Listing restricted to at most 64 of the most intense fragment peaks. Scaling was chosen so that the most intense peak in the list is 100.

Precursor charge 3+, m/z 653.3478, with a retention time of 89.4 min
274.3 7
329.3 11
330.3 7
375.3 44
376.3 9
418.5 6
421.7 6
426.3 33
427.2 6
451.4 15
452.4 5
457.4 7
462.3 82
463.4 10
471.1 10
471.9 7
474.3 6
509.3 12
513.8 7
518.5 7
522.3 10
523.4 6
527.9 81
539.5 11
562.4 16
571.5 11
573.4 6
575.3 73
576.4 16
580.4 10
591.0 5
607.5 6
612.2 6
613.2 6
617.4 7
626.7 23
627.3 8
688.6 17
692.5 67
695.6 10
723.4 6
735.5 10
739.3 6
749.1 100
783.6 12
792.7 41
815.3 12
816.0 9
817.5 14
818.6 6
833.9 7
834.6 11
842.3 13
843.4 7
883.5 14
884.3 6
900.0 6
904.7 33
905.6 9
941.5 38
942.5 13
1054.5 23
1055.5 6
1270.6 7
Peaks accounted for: 274.3 y2+ +VR; 375.3 y3+ +T; 462.3 y4+ +S; 575.3 y5+ +I; 688.6 y6+ +L; 817.5 y7+ +E; 904.7 y8+ +S; 509.3 y9++ +I; 842.3 b4+; 941.5 b5+ +V; 1054.5 b6+ +I; 527.9 b6++; 571.5 b7++ +S; 1270.6 b8+ +E; 692.5 b9++ +L; 749.1 b10++ +I; 792.7 b11++ +S; 562.4 b7-H2O++; 783.6 b11-H2O++; 883.5 b13-H2O++; 376.3 y3+ M+1; 463.4 y4+ M+1; 576.4 y5+ M+1; 818.6 y7+ M+1; 843.4 b4+ M+1; 905.6 y8+ M+1; 942.5 b5+ M+1; 1055.5 b6+ M+1
ID: [+304.2054]-C[+57.0215]VDM[+31.9898]VISELISTVR
Certainty: 85%
Formula: C75[13C]7H144N21[15N]O28S2; Mass error: +2.5 ppm; Cleavages seen: 9 of 13; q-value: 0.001; Protein match: Isoform 5 of Dynamin-1 (Dnm1, P21575-5); Residues: 427-440; Precursor neutral mass: 1957.022 Da

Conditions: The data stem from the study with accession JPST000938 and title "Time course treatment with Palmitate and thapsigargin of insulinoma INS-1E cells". Material from Rattus rattus was analysed. Proteins were digested with trypsin. MS2 spectra: CID, acquired on LTQ Orbitrap Velos. The fragment scans are low resolution (about ±0.5 m/z).